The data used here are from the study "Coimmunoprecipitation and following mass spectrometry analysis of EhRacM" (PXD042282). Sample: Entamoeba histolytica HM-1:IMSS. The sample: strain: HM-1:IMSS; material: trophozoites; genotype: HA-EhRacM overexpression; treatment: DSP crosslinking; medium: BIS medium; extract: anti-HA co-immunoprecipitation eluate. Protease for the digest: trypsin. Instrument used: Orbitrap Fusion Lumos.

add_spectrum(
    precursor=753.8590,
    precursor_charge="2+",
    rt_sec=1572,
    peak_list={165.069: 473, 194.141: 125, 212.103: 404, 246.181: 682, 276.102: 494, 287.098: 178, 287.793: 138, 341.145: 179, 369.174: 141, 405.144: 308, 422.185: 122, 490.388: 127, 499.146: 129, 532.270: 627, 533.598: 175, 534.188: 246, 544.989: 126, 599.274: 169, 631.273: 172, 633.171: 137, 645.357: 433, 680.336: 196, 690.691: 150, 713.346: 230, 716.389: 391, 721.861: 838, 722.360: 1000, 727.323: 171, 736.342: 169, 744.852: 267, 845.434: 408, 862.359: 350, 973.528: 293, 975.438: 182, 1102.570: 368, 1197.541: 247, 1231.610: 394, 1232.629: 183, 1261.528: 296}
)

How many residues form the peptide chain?
Length: 13 residues.

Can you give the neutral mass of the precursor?
1505.703 Da; that is (m/z − 1.00728) times 2.

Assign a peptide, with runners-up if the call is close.
M[Oxidation]QEEKEAIGNDVK, 0.99

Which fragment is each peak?
722.360 precursor-CH4SO++ iso1
721.861 precursor-CH4SO++
246.181 y2
532.270 y5
276.102 b2
645.357 y6
845.434 y8
212.103 b2-CH4SO
1231.610 y11
716.389 y7
1102.570 y10
862.359 b7
405.144 b3
1261.528 b11
973.528 y9
744.852 precursor-H2O++
1197.541 b11-CH4SO
534.188 b4
680.336 y12++
975.438 b8
341.145 b3-CH4SO
287.098 GND internal
631.273 b11++
727.323 b6-CH4SO

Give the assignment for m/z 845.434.
The peak at m/z 845.434 belongs to y8, i.e. the last 8 residues (EAIGNDVK), charge 1+.

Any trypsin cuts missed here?
The number of missed sites is 1: after K5.

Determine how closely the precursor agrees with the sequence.
The theoretical value, m/z 753.8589, yields a relative error of +0.2 ppm.

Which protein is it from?
Myosin heavy chain (EHI_110180, C4LU72), residues 1200 to 1212.